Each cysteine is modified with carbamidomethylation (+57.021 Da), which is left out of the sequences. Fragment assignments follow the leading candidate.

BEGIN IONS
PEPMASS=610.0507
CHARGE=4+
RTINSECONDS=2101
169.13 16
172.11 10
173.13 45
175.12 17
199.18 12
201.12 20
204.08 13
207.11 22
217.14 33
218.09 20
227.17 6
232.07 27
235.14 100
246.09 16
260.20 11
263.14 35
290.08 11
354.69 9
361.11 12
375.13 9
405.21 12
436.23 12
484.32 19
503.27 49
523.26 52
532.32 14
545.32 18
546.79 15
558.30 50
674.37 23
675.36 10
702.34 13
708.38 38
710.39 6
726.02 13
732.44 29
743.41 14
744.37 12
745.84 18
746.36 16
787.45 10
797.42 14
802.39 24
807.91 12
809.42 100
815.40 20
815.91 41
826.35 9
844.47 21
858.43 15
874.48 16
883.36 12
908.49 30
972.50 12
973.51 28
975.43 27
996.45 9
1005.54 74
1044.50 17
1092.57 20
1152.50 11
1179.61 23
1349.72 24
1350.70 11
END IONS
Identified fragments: y_6 708.38, y_6 2+ 354.69, y_7 +T 809.42, y_7 2+ 405.21, y_8 +V 908.49, y_9 +P 1005.54, y_9 2+ 503.27, y_10 +S 1092.57, y_10 2+ 546.79, y_11 +S 1179.61, y_13 +GL 1349.72, y_13 2+ 675.36, y_15 2+ +HQ 807.91, y_16 2+ +T 858.43, y_18 2+ +EV 972.50, b_2 +VY 263.14, a_2 235.14, int. ACE 361.11, int. HQGL 436.23
Top hit: VYACEVTHQGLSSPVTKSFNRG
Est. probability: 90%
PTMs: only the fixed ones
Elemental formula: C105H165N31O34S
Theoretical neutral mass: 2436.1856 Da
Cleavages seen: 11 of 21
Observed mass: 2436.174 Da

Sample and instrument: The biological source of the sample is Homo sapiens. For these spectra the fragmentation method was HCD.